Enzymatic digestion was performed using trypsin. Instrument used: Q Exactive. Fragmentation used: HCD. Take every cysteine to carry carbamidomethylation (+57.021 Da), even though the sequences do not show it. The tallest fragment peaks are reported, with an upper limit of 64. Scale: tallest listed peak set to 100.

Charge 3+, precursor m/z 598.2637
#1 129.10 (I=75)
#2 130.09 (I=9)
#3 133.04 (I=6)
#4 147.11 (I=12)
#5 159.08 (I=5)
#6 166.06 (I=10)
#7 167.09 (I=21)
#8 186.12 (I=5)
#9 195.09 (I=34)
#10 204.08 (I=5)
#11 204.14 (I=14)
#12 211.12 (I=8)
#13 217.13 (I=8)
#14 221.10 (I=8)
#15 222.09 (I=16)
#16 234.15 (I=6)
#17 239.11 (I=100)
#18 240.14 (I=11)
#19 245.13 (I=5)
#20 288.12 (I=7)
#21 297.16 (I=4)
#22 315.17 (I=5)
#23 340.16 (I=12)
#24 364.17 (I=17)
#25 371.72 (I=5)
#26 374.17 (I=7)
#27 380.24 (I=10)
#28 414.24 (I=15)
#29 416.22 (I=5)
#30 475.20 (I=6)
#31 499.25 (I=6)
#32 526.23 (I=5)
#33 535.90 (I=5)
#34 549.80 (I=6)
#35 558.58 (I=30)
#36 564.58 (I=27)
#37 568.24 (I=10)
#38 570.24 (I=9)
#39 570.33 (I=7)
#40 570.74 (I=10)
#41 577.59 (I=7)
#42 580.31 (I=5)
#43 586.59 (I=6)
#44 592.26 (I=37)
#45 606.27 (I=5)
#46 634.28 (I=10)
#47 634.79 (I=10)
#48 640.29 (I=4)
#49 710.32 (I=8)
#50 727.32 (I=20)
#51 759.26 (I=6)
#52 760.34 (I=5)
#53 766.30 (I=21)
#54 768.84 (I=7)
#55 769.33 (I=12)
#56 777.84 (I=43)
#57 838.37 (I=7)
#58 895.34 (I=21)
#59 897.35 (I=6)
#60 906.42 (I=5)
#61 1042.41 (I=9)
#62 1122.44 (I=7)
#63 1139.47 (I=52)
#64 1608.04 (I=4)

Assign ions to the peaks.
m/z 147.11: y1
m/z 204.14: y2
m/z 364.17: y3
m/z 606.27: y5
m/z 766.30: y6
m/z 895.34: y7
m/z 1042.41: y8
m/z 1139.47: y9
m/z 570.24: y9++
m/z 634.28: y10++
m/z 727.32: y12++
m/z 777.84: y13++
m/z 564.58: y14+++
m/z 239.11: b2
m/z 340.16: b3
m/z 129.10: y1-H2O
m/z 130.09: y1-NH3
m/z 186.12: y2-H2O
m/z 475.20: y4-NH3
m/z 1122.44: y9-NH3
m/z 768.84: y13-H2O++
m/z 769.33: y13-NH3++
m/z 221.10: b2-H2O
m/z 211.12: a2
m/z 592.26: prec-H2O+++
m/z 159.08: TG internal
m/z 217.13: PF-CO internal
m/z 245.13: PF internal
m/z 288.12: TGE internal
m/z 297.16: GEK-H2O internal
m/z 315.17: GEK internal
m/z 374.17: PFE internal
m/z 133.04: imm(C(cam))
m/z 570.74: y9++ 13C

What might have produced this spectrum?
THTGEKPFECNQCGK, probability 99%